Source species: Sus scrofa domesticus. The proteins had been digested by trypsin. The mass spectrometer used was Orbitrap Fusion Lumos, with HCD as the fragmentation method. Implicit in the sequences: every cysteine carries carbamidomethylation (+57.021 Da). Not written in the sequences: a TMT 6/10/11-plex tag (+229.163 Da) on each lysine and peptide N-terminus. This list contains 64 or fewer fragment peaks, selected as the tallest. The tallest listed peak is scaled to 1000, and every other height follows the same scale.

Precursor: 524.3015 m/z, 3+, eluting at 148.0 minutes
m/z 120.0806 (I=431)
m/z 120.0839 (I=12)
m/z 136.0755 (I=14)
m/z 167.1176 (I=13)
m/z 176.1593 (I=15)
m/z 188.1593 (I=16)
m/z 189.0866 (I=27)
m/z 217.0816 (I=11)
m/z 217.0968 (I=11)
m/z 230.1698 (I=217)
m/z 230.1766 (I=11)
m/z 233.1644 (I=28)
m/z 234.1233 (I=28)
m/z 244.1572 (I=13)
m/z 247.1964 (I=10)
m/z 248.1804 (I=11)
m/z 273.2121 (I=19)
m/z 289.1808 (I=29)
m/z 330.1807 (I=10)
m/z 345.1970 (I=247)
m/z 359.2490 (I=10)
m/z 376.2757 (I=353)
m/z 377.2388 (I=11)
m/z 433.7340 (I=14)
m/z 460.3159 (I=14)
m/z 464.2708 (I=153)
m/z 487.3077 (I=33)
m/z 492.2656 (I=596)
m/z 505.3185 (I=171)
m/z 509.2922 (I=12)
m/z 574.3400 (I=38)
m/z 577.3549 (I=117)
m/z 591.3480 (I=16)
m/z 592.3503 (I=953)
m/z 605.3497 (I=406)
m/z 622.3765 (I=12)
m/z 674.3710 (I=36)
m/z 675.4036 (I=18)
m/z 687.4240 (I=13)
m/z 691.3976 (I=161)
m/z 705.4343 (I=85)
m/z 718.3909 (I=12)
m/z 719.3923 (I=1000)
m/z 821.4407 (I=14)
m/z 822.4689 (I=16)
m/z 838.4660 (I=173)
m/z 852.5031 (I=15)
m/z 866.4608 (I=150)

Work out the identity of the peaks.
120.0806,immonium F
189.0866,internal SE-CO
217.0816,internal SE
230.1698,cleaved tag
244.1572,y2-H2O(2+)
345.1970,b1
359.2490,y1-NH3
376.2757,y1
464.2708,a2
487.3077,y2-H2O
492.2656,b2
505.3185,y2
574.3400,y3-H2O
577.3549,a3
592.3503,y3
605.3497,b3
687.4240,y4-H2O
691.3976,a4
705.4343,y4
719.3923,b4
838.4660,a5
852.5031,y5
866.4608,b5

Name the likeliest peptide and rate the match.
DFINFISEK, 0.99